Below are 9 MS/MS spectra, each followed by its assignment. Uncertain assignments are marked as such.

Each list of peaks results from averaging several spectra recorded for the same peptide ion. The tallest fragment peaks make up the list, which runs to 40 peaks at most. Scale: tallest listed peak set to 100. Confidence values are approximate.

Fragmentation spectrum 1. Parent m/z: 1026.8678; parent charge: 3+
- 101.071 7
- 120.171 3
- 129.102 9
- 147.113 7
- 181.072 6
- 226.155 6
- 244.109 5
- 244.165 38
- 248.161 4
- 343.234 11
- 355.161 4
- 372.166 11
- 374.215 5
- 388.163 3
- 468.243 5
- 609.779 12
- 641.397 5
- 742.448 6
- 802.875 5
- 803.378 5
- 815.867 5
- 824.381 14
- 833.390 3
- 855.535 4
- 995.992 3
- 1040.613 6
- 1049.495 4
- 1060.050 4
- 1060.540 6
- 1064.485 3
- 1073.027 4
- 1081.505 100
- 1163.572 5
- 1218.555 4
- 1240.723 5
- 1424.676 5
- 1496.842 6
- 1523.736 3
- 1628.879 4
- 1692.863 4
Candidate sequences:
#1 IGPDAAQQQEM[+15.9949]LNAVGAQSLNALTGQIVPK, 0.85
PTMs: oxidation on M11
Chemical formula: C131H220N38O45S
Calculated monoisotopic mass: 3077.5815 Da
Explained intensity: 32%
Bond coverage: 9 of 29
Ions assigned:
- 101.071 7 [imm(Q)]
- 120.171 3 [unknown]
- 129.102 9 [y(1)-H2O]
- 147.113 7 [y(1)]
- 181.072 6 [unknown]
- 226.155 6 [y(2)-H2O]
- 244.109 5 [unknown]
- 244.165 38 [y(2)]
- 248.161 4 [unknown]
- 343.234 11 [y(3)]
- 355.161 4 [internal-PDAA]
- 372.166 11 [unknown]
- 374.215 5 [unknown]
- 388.163 3 [unknown]
- 468.243 5 [unknown]
- 609.779 12 [unknown]
- 641.397 5 [y(6)]
- 742.448 6 [y(7)]
- 802.875 5 [unknown]
- 803.378 5 [unknown]
- 815.867 5 [unknown]
- 824.381 14 [unknown]
- 833.390 3 [unknown]
- 855.535 4 [y(8)]
- 995.992 3 [unknown]
- 1040.613 6 [y(10)]
- 1049.495 4 [unknown]
- 1060.050 4 [unknown]
- 1060.540 6 [unknown]
- 1064.485 3 [unknown]
- 1073.027 4 [unknown]
- 1081.505 100 [unknown]
- 1163.572 5 [unknown]
- 1218.555 4 [unknown]
- 1240.723 5 [y(12)]
- 1424.676 5 [unknown]
- 1496.842 6 [y(15)]
- 1523.736 3 [unknown]
- 1628.879 4 [unknown]
- 1692.863 4 [unknown]

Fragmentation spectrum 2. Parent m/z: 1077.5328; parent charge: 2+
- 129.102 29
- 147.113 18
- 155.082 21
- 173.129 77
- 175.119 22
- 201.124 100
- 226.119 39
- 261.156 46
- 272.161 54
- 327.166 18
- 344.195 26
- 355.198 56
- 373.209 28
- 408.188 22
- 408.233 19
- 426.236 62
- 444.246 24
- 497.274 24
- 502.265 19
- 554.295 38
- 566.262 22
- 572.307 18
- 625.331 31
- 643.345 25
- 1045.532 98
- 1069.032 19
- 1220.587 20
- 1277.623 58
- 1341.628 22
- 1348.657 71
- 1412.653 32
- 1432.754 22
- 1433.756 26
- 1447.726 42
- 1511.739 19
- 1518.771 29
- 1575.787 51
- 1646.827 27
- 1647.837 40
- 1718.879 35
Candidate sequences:
#1 SLATAAGAVAGGVAGQGVQSAM[+15.9949]NK plus a sodium ion in place of a proton (+21.982 Da), site not determined, 0.90
Ions assigned:
- 129.102 29 [unknown]
- 147.113 18 [unknown]
- 155.082 21 [unknown]
- 173.129 77 [a(2)]
- 175.119 22 [unknown]
- 201.124 100 [b(2)]
- 226.119 39 [unknown]
- 261.156 46 [unknown]
- 272.161 54 [b(3)]
- 327.166 18 [unknown]
- 344.195 26 [unknown]
- 355.198 56 [b(4)-H2O]
- 373.209 28 [b(4)]
- 408.188 22 [unknown]
- 408.233 19 [unknown]
- 426.236 62 [b(5)-H2O]
- 444.246 24 [b(5)]
- 497.274 24 [b(6)-H2O]
- 502.265 19 [unknown]
- 554.295 38 [b(7)-H2O]
- 566.262 22 [unknown]
- 572.307 18 [b(7)]
- 625.331 31 [b(8)-H2O]
- 643.345 25 [b(8)]
- 1045.532 98 [precursor-CH4SO++]
- 1069.032 19 [precursor-NH3++]
- 1220.587 20 [unknown]
- 1277.623 58 [y(14)-CH4SO]
- 1341.628 22 [y(14)]
- 1348.657 71 [y(15)-CH4SO]
- 1412.653 32 [y(15)]
- 1432.754 22 [unknown]
- 1433.756 26 [unknown]
- 1447.726 42 [y(16)-CH4SO]
- 1511.739 19 [y(16)]
- 1518.771 29 [y(17)-CH4SO]
- 1575.787 51 [y(18)-CH4SO]
- 1646.827 27 [y(19)-CH4SO]
- 1647.837 40 [y(19)-CH4SO 13C]
- 1718.879 35 [unknown]

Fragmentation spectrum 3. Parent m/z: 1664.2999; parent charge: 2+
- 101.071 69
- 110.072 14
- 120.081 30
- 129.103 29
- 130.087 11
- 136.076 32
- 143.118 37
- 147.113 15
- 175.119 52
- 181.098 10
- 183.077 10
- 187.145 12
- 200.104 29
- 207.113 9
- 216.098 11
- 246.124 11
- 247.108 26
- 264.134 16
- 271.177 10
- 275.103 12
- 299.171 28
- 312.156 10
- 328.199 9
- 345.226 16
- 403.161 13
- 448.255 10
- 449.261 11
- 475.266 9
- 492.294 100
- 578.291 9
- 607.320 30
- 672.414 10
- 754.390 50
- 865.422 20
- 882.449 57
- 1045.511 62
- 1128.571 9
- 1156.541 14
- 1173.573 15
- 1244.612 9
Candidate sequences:
#1 KM[+15.9949]M[+15.9949]PISGGFANKTQNFEAVAQYQFDFGLR, 0.85
PTMs: oxidation on M2 and oxidation on M3
Chemical formula: C149H223N39O44S2
Calculated monoisotopic mass: 3326.5853 Da
Explained intensity: 69%
Bond coverage: 9 of 28
Ions assigned:
- 101.071 69 [imm(Q)]
- 110.072 14 [unknown]
- 120.081 30 [imm(F)]
- 129.103 29 [unknown]
- 130.087 11 [unknown]
- 136.076 32 [imm(Y)]
- 143.118 37 [unknown]
- 147.113 15 [unknown]
- 175.119 52 [y(1)]
- 181.098 10 [unknown]
- 183.077 10 [unknown]
- 187.145 12 [unknown]
- 200.104 29 [internal-AQ]
- 207.113 9 [unknown]
- 216.098 11 [unknown]
- 246.124 11 [unknown]
- 247.108 26 [unknown]
- 264.134 16 [unknown]
- 271.177 10 [y(2)-NH3]
- 275.103 12 [unknown]
- 299.171 28 [internal-VAQ]
- 312.156 10 [unknown]
- 328.199 9 [y(3)-NH3]
- 345.226 16 [y(3)]
- 403.161 13 [unknown]
- 448.255 10 [unknown]
- 449.261 11 [unknown]
- 475.266 9 [y(4)-NH3]
- 492.294 100 [y(4)]
- 578.291 9 [unknown]
- 607.320 30 [y(5)]
- 672.414 10 [unknown]
- 754.390 50 [y(6)]
- 865.422 20 [y(7)-NH3]
- 882.449 57 [y(7)]
- 1045.511 62 [y(8)]
- 1128.571 9 [unknown]
- 1156.541 14 [y(9)-NH3]
- 1173.573 15 [y(9)]
- 1244.612 9 [y(10)]

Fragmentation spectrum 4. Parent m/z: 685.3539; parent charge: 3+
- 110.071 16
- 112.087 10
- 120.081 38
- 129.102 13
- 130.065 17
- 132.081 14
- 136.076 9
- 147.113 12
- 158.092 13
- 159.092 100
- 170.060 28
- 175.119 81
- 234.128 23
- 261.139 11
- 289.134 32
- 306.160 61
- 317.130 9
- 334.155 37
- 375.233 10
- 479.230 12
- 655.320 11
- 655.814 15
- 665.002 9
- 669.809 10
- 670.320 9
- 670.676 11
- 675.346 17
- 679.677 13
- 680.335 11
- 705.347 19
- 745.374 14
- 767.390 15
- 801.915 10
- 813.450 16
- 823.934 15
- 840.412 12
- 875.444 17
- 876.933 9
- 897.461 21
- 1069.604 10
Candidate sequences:
#1 WFILQATSPAANVLETVR, carrying a potassium ion in place of a proton (+37.956 Da) at an undetermined site, 0.60
Ions assigned:
- 110.071 16 [unknown]
- 112.087 10 [imm(R-NH3)]
- 120.081 38 [imm(F)]
- 129.102 13 [unknown]
- 130.065 17 [unknown]
- 132.081 14 [unknown]
- 136.076 9 [unknown]
- 147.113 12 [unknown]
- 158.092 13 [y(1)-NH3]
- 159.092 100 [imm(W)]
- 170.060 28 [unknown]
- 175.119 81 [y(1)]
- 234.128 23 [unknown]
- 261.139 11 [unknown]
- 289.134 32 [unknown]
- 306.160 61 [a(2)]
- 317.130 9 [unknown]
- 334.155 37 [b(2)]
- 375.233 10 [y(3)]
- 479.230 12 [unknown]
- 655.320 11 [y(5)]
- 655.814 15 [unknown]
- 665.002 9 [unknown]
- 669.809 10 [unknown]
- 670.320 9 [unknown]
- 670.676 11 [unknown]
- 675.346 17 [y(13)-NH3++]
- 679.677 13 [precursor-NH3+++]
- 680.335 11 [unknown]
- 705.347 19 [unknown]
- 745.374 14 [unknown]
- 767.390 15 [unknown]
- 801.915 10 [unknown]
- 813.450 16 [unknown]
- 823.934 15 [unknown]
- 840.412 12 [unknown]
- 875.444 17 [unknown]
- 876.933 9 [unknown]
- 897.461 21 [unknown]
- 1069.604 10 [unknown]

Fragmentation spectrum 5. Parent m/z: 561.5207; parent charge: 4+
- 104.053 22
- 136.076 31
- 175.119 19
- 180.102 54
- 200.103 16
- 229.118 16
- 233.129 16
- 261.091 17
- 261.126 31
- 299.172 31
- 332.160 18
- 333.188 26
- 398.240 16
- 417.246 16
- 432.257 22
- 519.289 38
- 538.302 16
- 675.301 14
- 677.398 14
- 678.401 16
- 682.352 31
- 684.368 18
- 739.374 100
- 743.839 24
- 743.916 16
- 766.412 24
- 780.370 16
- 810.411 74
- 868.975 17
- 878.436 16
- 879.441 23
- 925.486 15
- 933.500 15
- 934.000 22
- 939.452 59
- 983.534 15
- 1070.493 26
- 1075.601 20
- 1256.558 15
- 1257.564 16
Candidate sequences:
#1 QAVVSAQSSLDAM[+15.9949]EAGYSVGTR, 0.99
PTMs: oxidation on M13
Chemical formula: C92H151N27O36S
Calculated monoisotopic mass: 2242.0536 Da
Explained intensity: 53%
Bond coverage: 12 of 21
Ions assigned:
- 104.053 22 [imm(M)]
- 136.076 31 [imm(Y)]
- 175.119 19 [y(1)]
- 180.102 54 [unknown]
- 200.103 16 [b(2)]
- 229.118 16 [internal-LD]
- 233.129 16 [unknown]
- 261.091 17 [unknown]
- 261.126 31 [unknown]
- 299.172 31 [b(3)]
- 332.160 18 [unknown]
- 333.188 26 [y(3)]
- 398.240 16 [b(4)]
- 417.246 16 [unknown]
- 432.257 22 [y(4)]
- 519.289 38 [y(5)]
- 538.302 16 [b(6)-H2O]
- 675.301 14 [unknown]
- 677.398 14 [unknown]
- 678.401 16 [unknown]
- 682.352 31 [y(6)]
- 684.368 18 [b(7)]
- 739.374 100 [y(7)]
- 743.839 24 [unknown]
- 743.916 16 [unknown]
- 766.412 24 [unknown]
- 780.370 16 [unknown]
- 810.411 74 [y(8)]
- 868.975 17 [unknown]
- 878.436 16 [unknown]
- 879.441 23 [unknown]
- 925.486 15 [unknown]
- 933.500 15 [unknown]
- 934.000 22 [unknown]
- 939.452 59 [y(9)]
- 983.534 15 [unknown]
- 1070.493 26 [unknown]
- 1075.601 20 [unknown]
- 1256.558 15 [unknown]
- 1257.564 16 [unknown]

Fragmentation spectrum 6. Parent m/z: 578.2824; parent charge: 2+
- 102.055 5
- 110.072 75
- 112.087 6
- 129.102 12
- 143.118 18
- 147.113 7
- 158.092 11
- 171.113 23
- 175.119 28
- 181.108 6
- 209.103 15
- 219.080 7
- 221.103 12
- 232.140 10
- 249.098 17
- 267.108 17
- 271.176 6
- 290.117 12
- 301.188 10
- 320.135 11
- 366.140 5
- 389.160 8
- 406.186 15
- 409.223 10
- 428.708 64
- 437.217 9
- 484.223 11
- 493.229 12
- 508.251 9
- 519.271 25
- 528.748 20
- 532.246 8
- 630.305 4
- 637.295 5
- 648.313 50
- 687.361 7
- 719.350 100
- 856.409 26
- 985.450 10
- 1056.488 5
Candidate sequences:
#1 VAEHAEIC[+71.0371]GR, 0.99
PTMs: propionamide on C8
Chemical formula: C47H78N16O16S
Calculated monoisotopic mass: 1154.5502 Da
Explained intensity: 86%
Bond coverage: 9 of 9
Ions assigned:
- 102.055 5 [imm(E)]
- 110.072 75 [imm(H)]
- 112.087 6 [imm(R-NH3)]
- 129.102 12 [unknown]
- 143.118 18 [a(2)]
- 147.113 7 [unknown]
- 158.092 11 [y(1)-NH3]
- 171.113 23 [b(2)]
- 175.119 28 [y(1)]
- 181.108 6 [internal-HA-CO]
- 209.103 15 [internal-HA]
- 219.080 7 [unknown]
- 221.103 12 [unknown]
- 232.140 10 [y(2)]
- 249.098 17 [internal-EH-H2O]
- 267.108 17 [internal-EH]
- 271.176 6 [unknown]
- 290.117 12 [unknown]
- 301.188 10 [unknown]
- 320.135 11 [unknown]
- 366.140 5 [unknown]
- 389.160 8 [y(3)-NH3]
- 406.186 15 [y(3)]
- 409.223 10 [a(4)]
- 428.708 64 [y(7)++]
- 437.217 9 [b(4)]
- 484.223 11 [y(8)-H2O++]
- 493.229 12 [y(8)++]
- 508.251 9 [b(5)]
- 519.271 25 [y(4)]
- 528.748 20 [y(9)++]
- 532.246 8 [unknown]
- 630.305 4 [y(5)-H2O]
- 637.295 5 [b(6)]
- 648.313 50 [y(5)]
- 687.361 7 [unknown]
- 719.350 100 [y(6)]
- 856.409 26 [y(7)]
- 985.450 10 [y(8)]
- 1056.488 5 [y(9)]

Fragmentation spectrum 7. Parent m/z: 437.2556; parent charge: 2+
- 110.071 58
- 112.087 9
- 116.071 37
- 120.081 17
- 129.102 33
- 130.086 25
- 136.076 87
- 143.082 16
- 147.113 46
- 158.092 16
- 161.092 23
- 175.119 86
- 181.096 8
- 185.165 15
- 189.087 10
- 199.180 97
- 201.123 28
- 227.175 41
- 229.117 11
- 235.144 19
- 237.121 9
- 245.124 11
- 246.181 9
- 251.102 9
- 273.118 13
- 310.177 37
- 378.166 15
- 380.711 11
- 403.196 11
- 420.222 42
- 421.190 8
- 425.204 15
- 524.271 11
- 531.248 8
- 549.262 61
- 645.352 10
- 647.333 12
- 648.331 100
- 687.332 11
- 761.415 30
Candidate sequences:
#1 LLDQGTVK, 0.99
PTMs: none
Chemical formula: C38H68N10O13
Calculated monoisotopic mass: 872.4967 Da
Explained intensity: 24%
Bond coverage: 4 of 7
Ions assigned:
- 110.071 58 [unknown]
- 112.087 9 [unknown]
- 116.071 37 [unknown]
- 120.081 17 [unknown]
- 129.102 33 [y(1)-H2O]
- 130.086 25 [y(1)-NH3]
- 136.076 87 [unknown]
- 143.082 16 [unknown]
- 147.113 46 [y(1)]
- 158.092 16 [unknown]
- 161.092 23 [unknown]
- 175.119 86 [unknown]
- 181.096 8 [unknown]
- 185.165 15 [unknown]
- 189.087 10 [unknown]
- 199.180 97 [a(2)]
- 201.123 28 [unknown]
- 227.175 41 [b(2)]
- 229.117 11 [unknown]
- 235.144 19 [unknown]
- 237.121 9 [unknown]
- 245.124 11 [unknown]
- 246.181 9 [y(2)]
- 251.102 9 [unknown]
- 273.118 13 [unknown]
- 310.177 37 [unknown]
- 378.166 15 [unknown]
- 380.711 11 [y(7)++]
- 403.196 11 [unknown]
- 420.222 42 [unknown]
- 421.190 8 [unknown]
- 425.204 15 [unknown]
- 524.271 11 [unknown]
- 531.248 8 [unknown]
- 549.262 61 [unknown]
- 645.352 10 [unknown]
- 647.333 12 [y(6)]
- 648.331 100 [unknown]
- 687.332 11 [unknown]
- 761.415 30 [unknown]

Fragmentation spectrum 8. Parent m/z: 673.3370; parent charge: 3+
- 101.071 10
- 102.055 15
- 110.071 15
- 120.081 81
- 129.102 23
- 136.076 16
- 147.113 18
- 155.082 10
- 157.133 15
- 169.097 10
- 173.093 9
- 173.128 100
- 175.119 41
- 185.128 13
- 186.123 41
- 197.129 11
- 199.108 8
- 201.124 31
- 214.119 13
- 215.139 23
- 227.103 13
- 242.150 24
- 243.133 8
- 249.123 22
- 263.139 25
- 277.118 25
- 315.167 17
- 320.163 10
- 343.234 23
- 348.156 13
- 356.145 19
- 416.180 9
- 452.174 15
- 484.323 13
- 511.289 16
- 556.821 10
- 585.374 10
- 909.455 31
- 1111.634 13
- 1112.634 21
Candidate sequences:
#1 SINVDDF[+0.9840]DPEELATKPVK, 0.90
PTMs: deamidation on F7
Chemical formula: C89H140N20O33
Calculated monoisotopic mass: 2016.9892 Da
Explained intensity: 41%
Bond coverage: 5 of 17
Ions assigned:
- 101.071 10 [unknown]
- 102.055 15 [imm(E)]
- 110.071 15 [unknown]
- 120.081 81 [imm(F)]
- 129.102 23 [y(1)-H2O]
- 136.076 16 [unknown]
- 147.113 18 [y(1)]
- 155.082 10 [unknown]
- 157.133 15 [unknown]
- 169.097 10 [unknown]
- 173.093 9 [unknown]
- 173.128 100 [a(2)]
- 175.119 41 [unknown]
- 185.128 13 [unknown]
- 186.123 41 [unknown]
- 197.129 11 [unknown]
- 199.108 8 [unknown]
- 201.124 31 [b(2)]
- 214.119 13 [unknown]
- 215.139 23 [unknown]
- 227.103 13 [unknown]
- 242.150 24 [unknown]
- 243.133 8 [unknown]
- 249.123 22 [unknown]
- 263.139 25 [unknown]
- 277.118 25 [unknown]
- 315.167 17 [b(3)]
- 320.163 10 [unknown]
- 343.234 23 [y(3)]
- 348.156 13 [unknown]
- 356.145 19 [internal-PEE]
- 416.180 9 [unknown]
- 452.174 15 [unknown]
- 484.323 13 [unknown]
- 511.289 16 [unknown]
- 556.821 10 [unknown]
- 585.374 10 [unknown]
- 909.455 31 [unknown]
- 1111.634 13 [y(10)]
- 1112.634 21 [unknown]

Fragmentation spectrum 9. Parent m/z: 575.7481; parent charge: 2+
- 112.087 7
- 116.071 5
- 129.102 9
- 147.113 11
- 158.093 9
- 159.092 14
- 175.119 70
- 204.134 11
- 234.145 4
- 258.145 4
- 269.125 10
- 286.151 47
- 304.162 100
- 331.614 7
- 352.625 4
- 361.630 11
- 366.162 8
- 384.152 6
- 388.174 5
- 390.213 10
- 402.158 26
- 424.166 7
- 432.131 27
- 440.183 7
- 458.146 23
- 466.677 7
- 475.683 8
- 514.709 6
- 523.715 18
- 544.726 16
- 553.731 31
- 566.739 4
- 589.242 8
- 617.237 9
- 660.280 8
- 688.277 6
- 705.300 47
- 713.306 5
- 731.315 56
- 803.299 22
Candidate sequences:
#1 VTVEGHADER, carrying a potassium ion in place of a proton (+37.956 Da) at an undetermined site, 0.90
Ions assigned:
- 112.087 7 [imm(R-NH3)]
- 116.071 5 [unknown]
- 129.102 9 [unknown]
- 147.113 11 [unknown]
- 158.093 9 [y(1)-NH3]
- 159.092 14 [unknown]
- 175.119 70 [y(1)]
- 204.134 11 [unknown]
- 234.145 4 [unknown]
- 258.145 4 [unknown]
- 269.125 10 [unknown]
- 286.151 47 [y(2)-H2O]
- 304.162 100 [y(2)]
- 331.614 7 [unknown]
- 352.625 4 [unknown]
- 361.630 11 [unknown]
- 366.162 8 [unknown]
- 384.152 6 [unknown]
- 388.174 5 [unknown]
- 390.213 10 [unknown]
- 402.158 26 [y(3)-NH3]
- 424.166 7 [b(8)++]
- 432.131 27 [unknown]
- 440.183 7 [unknown]
- 458.146 23 [unknown]
- 466.677 7 [y(8)-H2O++]
- 475.683 8 [y(8)++]
- 514.709 6 [unknown]
- 523.715 18 [unknown]
- 544.726 16 [unknown]
- 553.731 31 [unknown]
- 566.739 4 [precursor-H2O++]
- 589.242 8 [unknown]
- 617.237 9 [unknown]
- 660.280 8 [unknown]
- 688.277 6 [unknown]
- 705.300 47 [unknown]
- 713.306 5 [unknown]
- 731.315 56 [unknown]
- 803.299 22 [unknown]

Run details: Sample organism: Escherichia coli. Fragmented by HCD.